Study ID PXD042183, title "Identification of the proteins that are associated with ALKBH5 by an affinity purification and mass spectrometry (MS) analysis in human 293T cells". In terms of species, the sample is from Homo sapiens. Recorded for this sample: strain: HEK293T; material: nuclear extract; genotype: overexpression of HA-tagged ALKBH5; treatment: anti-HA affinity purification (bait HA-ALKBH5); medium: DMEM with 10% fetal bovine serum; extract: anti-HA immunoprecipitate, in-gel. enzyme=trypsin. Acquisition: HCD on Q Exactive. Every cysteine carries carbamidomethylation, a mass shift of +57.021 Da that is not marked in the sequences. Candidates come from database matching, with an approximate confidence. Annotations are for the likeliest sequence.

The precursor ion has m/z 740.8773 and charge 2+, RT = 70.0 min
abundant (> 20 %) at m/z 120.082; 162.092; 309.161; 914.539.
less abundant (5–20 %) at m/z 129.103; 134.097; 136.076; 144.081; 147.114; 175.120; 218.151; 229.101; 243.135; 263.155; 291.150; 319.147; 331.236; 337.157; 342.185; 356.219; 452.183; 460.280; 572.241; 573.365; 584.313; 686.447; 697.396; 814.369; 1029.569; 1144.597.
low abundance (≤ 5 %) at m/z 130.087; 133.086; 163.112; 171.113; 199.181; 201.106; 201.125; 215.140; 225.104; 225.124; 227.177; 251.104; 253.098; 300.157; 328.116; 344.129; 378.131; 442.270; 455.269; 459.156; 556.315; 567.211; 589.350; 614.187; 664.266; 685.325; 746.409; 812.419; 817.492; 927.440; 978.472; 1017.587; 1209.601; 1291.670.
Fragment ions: 147.114 y1, 218.151 y2, 331.236 y3, 460.280 y4, 573.365 y5, 686.447 y6, 817.492 y7, 914.539 y8, 1029.569 y9, 1144.597 y10, 1291.670 y11, 337.157 b2, 452.183 b3, 567.211 b4, 664.266 b5, 129.103 y1-H2O, 130.087 y1-NH3, 201.125 y2-NH3, 442.270 y4-H2O, 319.147 b2-H2O, 162.092 a1, 309.161 a2, 199.181 int. LL-CO, 201.106 int. PM-CO, 215.140 int. LE-CO, 225.124 int. LE-H2O, 227.177 int. LL, 229.101 int. PM, 243.135 int. LE, 328.116 int. DDP, 342.185 int. PML, 344.129 int. DPM, 356.219 int. LLE, 378.131 int. FDD, 455.269 int. PMLL, 459.156 int. DDPM, 584.313 int. PMLLE, 697.396 int. PMLLEL, 120.082 imm(F)
Top hit: (+42.01)-FFDDPMLLELAK (prob. 85%)
Precursor error: +5.5 ppm; Explained intensity: 78%; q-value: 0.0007; Protein match: 116 kDa U5 small nuclear ribonucleoprotein component (EFTUD2, Q15029); Residues: 952-963; Measured neutral mass: 1479.740 Da